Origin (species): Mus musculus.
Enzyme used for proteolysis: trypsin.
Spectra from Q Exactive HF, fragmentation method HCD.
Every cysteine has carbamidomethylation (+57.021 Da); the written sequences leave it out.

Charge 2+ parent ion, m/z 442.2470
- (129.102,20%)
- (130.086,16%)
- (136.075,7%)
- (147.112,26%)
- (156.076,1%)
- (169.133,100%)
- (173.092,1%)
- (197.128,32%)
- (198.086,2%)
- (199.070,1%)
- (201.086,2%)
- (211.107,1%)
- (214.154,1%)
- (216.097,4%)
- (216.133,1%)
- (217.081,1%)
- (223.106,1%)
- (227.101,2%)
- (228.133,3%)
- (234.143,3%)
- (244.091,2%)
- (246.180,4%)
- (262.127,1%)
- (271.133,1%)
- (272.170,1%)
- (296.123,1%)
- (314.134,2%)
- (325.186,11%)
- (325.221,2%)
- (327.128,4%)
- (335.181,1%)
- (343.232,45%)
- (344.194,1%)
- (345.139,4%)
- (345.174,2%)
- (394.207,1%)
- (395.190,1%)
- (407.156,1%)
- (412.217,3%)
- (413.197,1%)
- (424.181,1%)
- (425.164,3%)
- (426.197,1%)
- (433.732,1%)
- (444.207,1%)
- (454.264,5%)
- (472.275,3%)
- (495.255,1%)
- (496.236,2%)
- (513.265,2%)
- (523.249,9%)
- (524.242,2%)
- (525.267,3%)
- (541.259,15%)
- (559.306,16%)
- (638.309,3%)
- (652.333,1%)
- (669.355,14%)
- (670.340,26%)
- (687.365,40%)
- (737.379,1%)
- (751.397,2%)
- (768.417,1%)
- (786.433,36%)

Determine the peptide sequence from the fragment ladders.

In neutral form, the 2+ precursor at m/z 442.2470 has a mass of 882.479 Da.

y ladder, read from the C-terminal end, beginning with water plus a proton (19.018):
y1 147.112: +128.094 = K
y2 246.180: +99.068 = V
y3 343.232: +97.052 = P
y4 472.275: +129.043 = E
y5 559.306: +87.031 = S
y6 687.365: +128.059 = Q
y7 786.433: +99.068 = V
Whole peptide (MH+) minus the last y ion: 97.05 = P

b-ion ladder, read starting at the N-terminus, from a single proton (1.007):
b2 197.128: +196.121 = tentatively P + V, order unknown
b3 325.186: +128.058 = Q
b4 412.217: +87.031 = S
b5 541.259: +129.042 = E
b6 638.309: +97.050 = P
b7 737.379: +99.070 = V
MH+ less water exceeds the last b ion by 128.10, corresponding to K

The peptide PVQSEPVK is the match, with a theoretical mass of 882.481 Da.

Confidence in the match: 99%
Assigned peaks:
* 147.112 = y(1) +K
* 246.180 = y(2) +V
* 343.232 = y(3) +P
* 472.275 = y(4) +E
* 559.306 = y(5) +S
* 687.365 = y(6) +Q
* 786.433 = y(7) +V
* 197.128 = b(2) +PV
* 325.186 = b(3) +Q
* 412.217 = b(4) +S
* 541.259 = b(5) +E
* 638.309 = b(6) +P
* 737.379 = b(7) +V
* 129.102 = y(1)-18
* 130.086 = y(1)-17
* 325.221 = y(3)-18
* 454.264 = y(4)-18
* 669.355 = y(6)-18
* 670.340 = y(6)-17
* 335.181 = y(6)-18^2
* 768.417 = y(7)-18
* 394.207 = b(4)-18
* 395.190 = b(4)-17
* 523.249 = b(5)-18
* 169.133 = a(2)
* 513.265 = a(5)
* 433.732 = prec-17^2
* 198.086 = int. QS-18
* 199.070 = int. SE-18
* 216.097 = int. QS
* 217.081 = int. SE
* 227.101 = int. EP
* 228.133 = int. VQ
* 296.123 = int. SEP-18
* 314.134 = int. SEP
* 327.128 = int. QSE-18
* 345.139 = int. QSE
* 444.207 = int. VQSE